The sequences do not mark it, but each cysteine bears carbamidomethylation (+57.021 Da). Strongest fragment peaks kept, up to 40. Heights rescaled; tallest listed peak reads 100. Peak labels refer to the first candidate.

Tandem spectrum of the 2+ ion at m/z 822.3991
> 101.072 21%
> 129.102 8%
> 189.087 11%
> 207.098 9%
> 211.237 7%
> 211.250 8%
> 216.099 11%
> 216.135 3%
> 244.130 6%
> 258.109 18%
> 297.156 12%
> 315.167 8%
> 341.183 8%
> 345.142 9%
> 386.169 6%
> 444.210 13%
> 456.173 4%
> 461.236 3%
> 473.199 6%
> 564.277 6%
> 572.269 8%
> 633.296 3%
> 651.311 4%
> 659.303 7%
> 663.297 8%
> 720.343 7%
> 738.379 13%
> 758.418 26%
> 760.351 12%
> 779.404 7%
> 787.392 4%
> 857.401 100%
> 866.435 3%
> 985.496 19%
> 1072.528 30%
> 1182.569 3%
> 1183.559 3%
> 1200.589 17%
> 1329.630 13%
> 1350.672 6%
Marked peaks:
207.098: y2 +TS
663.297: y8
760.351: y9 +P
857.401: y10 +P
985.496: y11 +K
1072.528: y12 +S
1200.589: y13 +Q
1329.630: y14 +E
315.167: b3 +VSQ
444.210: b4 +E
572.269: b5 +Q
659.303: b6 +S
787.392: b7 +K
1350.672: b14
189.087: y2-H2O
1182.569: y13-H2O
1183.559: y13-NH3
720.343: y15-H2O++
297.156: b3-H2O
866.435: b8-H2O
216.099: internal-SQ
216.135: internal-SK
258.109: internal-QE
345.142: internal-SQE
386.169: internal-QEQ
473.199: internal-SQEQ
101.072: immonium Q
First choice: VSQEQSKPPGPSGASTS
Assignment confidence: 0.99
Alternatives: none close
Modifications: none; Molecular formula: C67H110N20O28; Monoisotopic mass: 1642.7798 Da; Error: +2.3 ppm; Cleavages seen: 9 of 16; Source protein: Myeloid cell nuclear differentiation antigen (MNDA, P41218); Position in protein: 151-167; Species: Homo sapiens

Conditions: The material is from Homo sapiens. Experimental condition: material: stimulated saliva; extract: LysC and trypsin digest; method: nano-LC C18 reversed phase, Q Exactive HF, top12 DDA HCD. The peptide ions were fragmented by HCD.